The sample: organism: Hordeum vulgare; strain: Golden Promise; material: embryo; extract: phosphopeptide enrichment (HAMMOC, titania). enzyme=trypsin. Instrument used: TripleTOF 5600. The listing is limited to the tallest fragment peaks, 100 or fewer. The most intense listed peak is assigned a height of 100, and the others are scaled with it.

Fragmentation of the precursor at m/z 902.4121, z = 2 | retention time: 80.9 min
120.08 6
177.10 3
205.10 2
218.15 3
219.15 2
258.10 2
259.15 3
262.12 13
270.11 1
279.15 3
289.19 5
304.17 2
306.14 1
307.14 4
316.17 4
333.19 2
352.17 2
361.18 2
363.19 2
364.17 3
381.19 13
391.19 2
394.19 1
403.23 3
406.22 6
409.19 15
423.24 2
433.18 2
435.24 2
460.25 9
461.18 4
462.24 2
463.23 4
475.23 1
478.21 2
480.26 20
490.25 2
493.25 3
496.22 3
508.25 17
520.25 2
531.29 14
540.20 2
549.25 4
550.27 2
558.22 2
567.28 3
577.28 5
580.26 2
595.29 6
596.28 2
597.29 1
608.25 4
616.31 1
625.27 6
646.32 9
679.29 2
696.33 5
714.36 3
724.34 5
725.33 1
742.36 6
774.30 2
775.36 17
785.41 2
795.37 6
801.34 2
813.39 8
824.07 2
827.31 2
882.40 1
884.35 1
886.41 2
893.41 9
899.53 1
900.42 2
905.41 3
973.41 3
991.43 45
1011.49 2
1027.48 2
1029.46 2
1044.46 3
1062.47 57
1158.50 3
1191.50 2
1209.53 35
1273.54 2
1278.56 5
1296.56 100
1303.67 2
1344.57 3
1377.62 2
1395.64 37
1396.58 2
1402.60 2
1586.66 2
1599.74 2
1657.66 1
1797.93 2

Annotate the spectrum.
218.15 y2 +AK, 289.19 y3 +A, 403.23 y4 +N, 460.25 y5 +G, 531.29 y6 +A, 646.32 y7 +D, 775.36 y8 +E, 991.43 y10 +SE, 496.22 y10 2+, 1062.47 y11 +A, 1209.53 y12 +F, 1296.56 y13 +S, 1395.64 y14 +V, 1599.74 y16 +GF, 205.10 b2 +GF, 262.12 b3 +G, 409.19 b4 +F, 508.25 b5 +V, 595.29 b6 +S, 742.36 b7 +F, 813.39 b8 +A, 900.42 b9 +S, 1029.46 b10 +E, 1158.50 b11 +E, 1273.54 b12 +D, 1344.57 b13 +A, 1586.66 b16 +GNA, 973.41 y10-H2O, 1044.46 y11-H2O, 596.28 y12-H2O 2+, 1278.56 y13-H2O, 1377.62 y14-H2O, 490.25 b5-H2O, 577.28 b6-H2O, 724.34 b7-H2O, 795.37 b8-H2O, 882.40 b9-H2O, 177.10 a2, 381.19 a4, 480.26 a5, 714.36 a7, 893.41 parent-H2O 2+, 304.17 internal GFV, 120.08 imm F

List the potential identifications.
GFGFVSFASEEDAGNAAK - confident

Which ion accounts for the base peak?
It is y13 at m/z 1296.56: the last 13 residues (SFASEEDAGNAAK), charge 1+.

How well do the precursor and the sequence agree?
m/z calculated: 902.4128. Resulting error: -0.8 ppm.